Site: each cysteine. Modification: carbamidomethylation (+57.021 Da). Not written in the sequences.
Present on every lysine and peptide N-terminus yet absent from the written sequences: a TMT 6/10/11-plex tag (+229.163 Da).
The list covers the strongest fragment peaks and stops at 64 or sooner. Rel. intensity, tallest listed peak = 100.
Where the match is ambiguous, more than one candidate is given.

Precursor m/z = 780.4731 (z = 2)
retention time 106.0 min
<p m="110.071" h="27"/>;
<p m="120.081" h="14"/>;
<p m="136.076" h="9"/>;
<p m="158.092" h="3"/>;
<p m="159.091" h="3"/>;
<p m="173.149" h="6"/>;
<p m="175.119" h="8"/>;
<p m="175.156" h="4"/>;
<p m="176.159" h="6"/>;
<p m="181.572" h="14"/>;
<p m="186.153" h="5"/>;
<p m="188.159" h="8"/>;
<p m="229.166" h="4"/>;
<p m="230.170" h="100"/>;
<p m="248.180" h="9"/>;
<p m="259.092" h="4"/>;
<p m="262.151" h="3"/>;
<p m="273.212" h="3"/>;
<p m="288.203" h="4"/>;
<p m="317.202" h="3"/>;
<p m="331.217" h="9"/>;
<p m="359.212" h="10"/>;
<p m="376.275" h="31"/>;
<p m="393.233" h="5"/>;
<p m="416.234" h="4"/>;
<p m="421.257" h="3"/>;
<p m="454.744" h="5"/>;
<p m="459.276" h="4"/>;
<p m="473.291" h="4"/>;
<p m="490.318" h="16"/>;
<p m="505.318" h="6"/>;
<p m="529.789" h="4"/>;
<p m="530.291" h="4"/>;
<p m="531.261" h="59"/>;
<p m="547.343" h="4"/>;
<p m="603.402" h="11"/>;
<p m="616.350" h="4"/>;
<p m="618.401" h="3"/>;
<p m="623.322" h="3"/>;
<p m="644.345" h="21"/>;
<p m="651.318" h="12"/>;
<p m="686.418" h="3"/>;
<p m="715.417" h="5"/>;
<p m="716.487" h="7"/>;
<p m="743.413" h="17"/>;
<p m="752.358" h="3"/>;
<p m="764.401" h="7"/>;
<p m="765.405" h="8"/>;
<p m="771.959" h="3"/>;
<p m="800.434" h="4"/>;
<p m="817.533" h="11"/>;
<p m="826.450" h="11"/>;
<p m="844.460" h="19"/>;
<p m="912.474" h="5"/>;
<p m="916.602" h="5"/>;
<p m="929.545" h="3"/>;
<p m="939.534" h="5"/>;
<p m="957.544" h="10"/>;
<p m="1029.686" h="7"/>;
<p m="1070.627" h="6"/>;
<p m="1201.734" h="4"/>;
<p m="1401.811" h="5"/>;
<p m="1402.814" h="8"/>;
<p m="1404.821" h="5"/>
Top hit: EGDIVTLINK
P(correct): 99%
Mods: only the fixed ones | Precursor error: -1.3 ppm | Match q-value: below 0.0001 | Protein's organism: Mus musculus
Fragment ions: 230.170 (whole tag), 331.217 (a(1)), 359.212 (b(1)), 376.275 (y(1)), 416.234 (b(2)), 473.291 (y(2)-NH3), 490.318 (y(2)), 531.261 (b(3)), 603.402 (y(3)), 616.350 (a(4)), 644.345 (b(4)), 715.417 (a(5)), 716.487 (y(4)), 743.413 (b(5)), 771.959 (p-NH3^2+), 817.533 (y(5)), 826.450 (b(6)-H2O), 844.460 (b(6)), 916.602 (y(6)), 929.545 (a(7)), 939.534 (b(7)-H2O), 957.544 (b(7)), 1029.686 (y(7)), 1070.627 (b(8)), 1201.734 (y(9))

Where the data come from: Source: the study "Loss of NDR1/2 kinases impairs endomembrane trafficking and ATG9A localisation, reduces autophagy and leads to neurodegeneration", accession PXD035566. The sample was obtained from Mus musculus. Proteolytic enzyme: trypsin. Setup: Orbitrap Eclipse, HCD.